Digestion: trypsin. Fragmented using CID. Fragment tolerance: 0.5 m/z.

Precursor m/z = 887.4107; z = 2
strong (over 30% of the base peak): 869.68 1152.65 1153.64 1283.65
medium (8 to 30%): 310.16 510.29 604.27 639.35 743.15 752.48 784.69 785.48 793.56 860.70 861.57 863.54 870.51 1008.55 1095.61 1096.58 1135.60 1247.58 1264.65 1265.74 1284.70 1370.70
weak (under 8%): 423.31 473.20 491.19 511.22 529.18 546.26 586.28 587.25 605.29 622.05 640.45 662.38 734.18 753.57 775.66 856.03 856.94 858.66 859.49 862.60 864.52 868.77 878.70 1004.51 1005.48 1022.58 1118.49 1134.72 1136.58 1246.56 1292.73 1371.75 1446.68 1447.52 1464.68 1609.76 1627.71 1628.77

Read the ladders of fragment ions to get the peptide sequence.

The neutral mass of the precursor (m/z 887.4107, 2+) is 1772.807 Da.

y ions, from the C-terminus, starting at water plus a proton (19.018):
y2 310.16: +291.14 = perhaps K/Q + Y (order unknown)
y3 423.31: +113.15 = L/I
y4 510.29: +86.98 = S
y5 639.35: +129.06 = E
y6 752.48: +113.13 = L/I
y8 1008.55: +256.07 = tentatively K/Q + K/Q
y9 1095.61: +87.06 = S
y10 1152.65: +57.04 = G
y11 1283.65: +131.00 = M
y12 1370.70: +87.05 = S
Interval from the last y ion to the full peptide (MH+): 403.11 = a gap that this step does not resolve

b series | from N-terminus | start H+ (1.007):
b 491.19: +490.18 = a gap that this step does not resolve
b 1022.58: +531.39 = a gap that this step does not resolve
b 1264.65: +242.07 = perhaps E + L/I, or K/Q + N (order unknown)
b 1464.68: +200.03 = perhaps A + E, or C + P, or L/I + S, or T + V (order unknown)
b 1627.71: +163.03 = Y
The last b ion falls 128.09 short of MH+ minus water, which corresponds to K/Q

Putting the steps together: <403.11>SMGS<256.07>LESLY(K/Q). This is not a full sequence. L stands for leucine or isoleucine, which have the same mass.

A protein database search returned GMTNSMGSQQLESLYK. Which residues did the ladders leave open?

GMTN accounts for the 403.11 gap (calc. 403.153).
QQ accounts for the 256.07 gap (calc. 256.117).
Its calculated mass is 1772.807 Da, and the precursor gives 1772.807.

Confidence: confident, 99%
What each peak is:
- 310.16: y2
- 423.31: y3
- 473.20: b5-18
- 491.19: b5
- 510.29: y4
- 511.22: y4 isotope
- 604.27: b6-18
- 639.35: y5
- 640.45: y5 isotope
- 662.38: b7-17
- 743.15: y13^2+
- 752.48: y6
- 753.57: y6 isotope
- 784.69: y14-18^2+
- 793.56: y14^2+
- 863.54: y7-17
- 864.52: y7-17 isotope
- 1004.51: b10-18
- 1005.48: b10-17
- 1008.55: y8
- 1022.58: b10
- 1095.61: y9
- 1096.58: y9 isotope
- 1118.49: b11-17
- 1134.72: y10-18
- 1135.60: b11 or y10-17
- 1152.65: y10
- 1153.64: y10 isotope
- 1246.56: b12-18
- 1247.58: b12-17
- 1264.65: b12
- 1265.74: b12 isotope
- 1283.65: y11
- 1284.70: y11 isotope
- 1370.70: y12
- 1371.75: y12 isotope
- 1446.68: b14-18
- 1447.52: b14-18 isotope
- 1464.68: b14
- 1609.76: b15-18
- 1627.71: b15
- 1628.77: b15 isotope